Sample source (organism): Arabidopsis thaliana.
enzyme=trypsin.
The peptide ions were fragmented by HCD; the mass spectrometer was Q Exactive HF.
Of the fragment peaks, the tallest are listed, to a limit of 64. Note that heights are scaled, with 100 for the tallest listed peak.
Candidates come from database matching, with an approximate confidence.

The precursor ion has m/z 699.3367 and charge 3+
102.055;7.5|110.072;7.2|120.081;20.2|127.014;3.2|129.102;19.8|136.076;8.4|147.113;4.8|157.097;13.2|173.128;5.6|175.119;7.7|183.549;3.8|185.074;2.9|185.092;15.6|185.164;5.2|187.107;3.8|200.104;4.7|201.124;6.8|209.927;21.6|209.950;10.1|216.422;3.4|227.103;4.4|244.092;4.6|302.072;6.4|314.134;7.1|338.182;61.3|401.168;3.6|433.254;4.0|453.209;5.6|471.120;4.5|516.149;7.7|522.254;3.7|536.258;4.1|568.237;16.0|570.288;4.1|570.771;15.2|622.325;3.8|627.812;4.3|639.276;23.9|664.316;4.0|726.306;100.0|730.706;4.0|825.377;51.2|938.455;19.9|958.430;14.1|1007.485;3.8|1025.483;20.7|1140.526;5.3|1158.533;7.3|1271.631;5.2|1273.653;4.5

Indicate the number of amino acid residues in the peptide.
Length: 18 residues.

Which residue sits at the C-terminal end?
Arginine, i.e. R.

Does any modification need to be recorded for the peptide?
Nope.

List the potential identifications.
SPESWKDQLSLVSADDYR (secure, 99%)

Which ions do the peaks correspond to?
m/z 102.055: Imm-E
m/z 136.076: Imm-Y
m/z 157.097: a2+
m/z 173.128: LS-CO internal
m/z 175.119: y1+
m/z 185.092: b2+
m/z 187.107: VS internal
m/z 201.124: LS internal
m/z 227.103: PE internal
m/z 244.092: DQ internal
m/z 314.134: b3+
m/z 338.182: y2+
m/z 401.168: b4+
m/z 453.209: y3+
m/z 536.258: b9++
m/z 568.237: y4+
m/z 570.771: b10-H2O++
m/z 627.812: b11-NH3++
m/z 639.276: y5+
m/z 726.306: y6+
m/z 825.377: y7+
m/z 938.455: y8+
m/z 958.430: b8+
m/z 1007.485: y9-H2O+
m/z 1025.483: y9+
m/z 1140.526: b10-H2O+
m/z 1158.533: b10+
m/z 1271.631: b11+

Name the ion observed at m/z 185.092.
The peak at m/z 185.092 is b2+: the first 2 residues (SP), charge 1+.